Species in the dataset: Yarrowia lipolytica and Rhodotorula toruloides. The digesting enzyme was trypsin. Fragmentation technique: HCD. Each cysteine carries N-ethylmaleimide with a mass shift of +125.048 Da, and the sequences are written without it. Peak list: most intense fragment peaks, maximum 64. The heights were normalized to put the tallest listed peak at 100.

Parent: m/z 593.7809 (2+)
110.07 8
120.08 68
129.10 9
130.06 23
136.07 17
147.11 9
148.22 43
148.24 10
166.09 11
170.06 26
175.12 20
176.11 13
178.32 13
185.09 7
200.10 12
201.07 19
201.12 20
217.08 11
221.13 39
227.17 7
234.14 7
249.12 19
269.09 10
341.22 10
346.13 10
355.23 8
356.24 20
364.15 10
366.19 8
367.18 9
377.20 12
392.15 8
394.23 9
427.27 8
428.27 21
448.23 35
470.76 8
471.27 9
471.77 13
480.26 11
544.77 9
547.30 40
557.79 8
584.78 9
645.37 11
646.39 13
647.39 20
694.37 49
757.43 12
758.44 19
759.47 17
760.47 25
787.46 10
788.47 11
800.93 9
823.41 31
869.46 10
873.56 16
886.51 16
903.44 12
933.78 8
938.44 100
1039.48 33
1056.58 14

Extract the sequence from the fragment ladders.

Converting the precursor at m/z 593.7809 (2+) to neutral mass gives 1185.547 Da.

Reading the y ions from the C-terminus, with water plus a proton (19.018) as the start:
y1 175.12: +156.10 = R
y3 377.20: +202.08 = possibly A + M, or T + T
y4 448.23: +71.03 = A
y5 547.30: +99.07 = V
y6 694.37: +147.07 = F
y7 823.41: +129.04 = E
y8 938.44: +115.03 = D
y9 1039.48: +101.04 = T
Gap from the last y ion to MH+: 147.07 = F

Here is the b series, read from the N-terminus and starting from a proton (1.007):
b2 249.12: +248.11 = possibly F + T
b3 364.15: +115.03 = D

Putting the steps together: FTDEFVA<202.08>R. This is not a full sequence.

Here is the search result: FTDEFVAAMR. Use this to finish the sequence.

202.08: AM, 202.078 by calculation
The peptide's calculated mass is 1185.549 Da.

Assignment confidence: 99%
Peak identities: y(8) at 938.44, imm(F) at 120.08, y(6) at 694.37, y(5) at 547.30, a(2) at 221.13, y(4) at 448.23, y(9) at 1039.48, y(7) at 823.41, y(1) at 175.12, b(2) at 249.12, y(3) at 377.20, internal TD at 217.08, b(3) at 364.15, b(3)-H2O at 346.13, p-H2O++ at 584.78, internal DEF at 392.15